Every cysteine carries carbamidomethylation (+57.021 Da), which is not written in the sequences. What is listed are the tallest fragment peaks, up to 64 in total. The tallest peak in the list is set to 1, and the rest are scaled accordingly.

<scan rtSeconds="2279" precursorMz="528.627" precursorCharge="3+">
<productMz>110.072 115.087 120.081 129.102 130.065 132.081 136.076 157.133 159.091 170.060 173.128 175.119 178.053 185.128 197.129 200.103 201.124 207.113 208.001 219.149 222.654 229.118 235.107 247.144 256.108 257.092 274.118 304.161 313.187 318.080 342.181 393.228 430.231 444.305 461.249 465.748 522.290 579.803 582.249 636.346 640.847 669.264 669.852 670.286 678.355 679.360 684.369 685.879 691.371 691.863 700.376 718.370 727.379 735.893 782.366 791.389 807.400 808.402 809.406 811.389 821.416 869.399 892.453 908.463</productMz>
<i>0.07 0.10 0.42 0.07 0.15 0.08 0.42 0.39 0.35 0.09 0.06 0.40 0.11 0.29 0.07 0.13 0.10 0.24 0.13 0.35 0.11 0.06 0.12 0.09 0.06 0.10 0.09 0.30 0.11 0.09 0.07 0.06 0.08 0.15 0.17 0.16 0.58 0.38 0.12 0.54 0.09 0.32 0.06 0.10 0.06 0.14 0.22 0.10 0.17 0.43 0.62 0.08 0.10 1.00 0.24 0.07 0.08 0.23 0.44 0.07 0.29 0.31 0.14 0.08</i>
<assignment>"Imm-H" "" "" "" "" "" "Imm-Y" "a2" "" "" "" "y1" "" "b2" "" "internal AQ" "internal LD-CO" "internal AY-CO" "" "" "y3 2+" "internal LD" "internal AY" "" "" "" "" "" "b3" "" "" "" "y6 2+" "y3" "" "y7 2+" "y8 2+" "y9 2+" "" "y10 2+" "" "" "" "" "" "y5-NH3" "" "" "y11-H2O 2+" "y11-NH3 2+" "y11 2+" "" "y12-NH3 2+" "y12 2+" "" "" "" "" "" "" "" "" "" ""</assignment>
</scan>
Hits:
1. IAQLDLAYHDIRR (confidence 99%)
PTMs: none
Molecular formula: C70H114N22O20
Monoisotopic mass: 1582.8580 Da
Cleavages seen: 9 of 12
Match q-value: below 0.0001
From protein: Pup--protein ligase (pafA, A0A9R0NZE2)
Protein positions: 350-362
Residues the ladder does not order: Y8-D10, I11-R12

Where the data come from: Taxonomy: Amycolatopsis mediterranei S699. Sample conditions: material: cells. enzyme=trypsin. Mass spectrometer used: Q Exactive.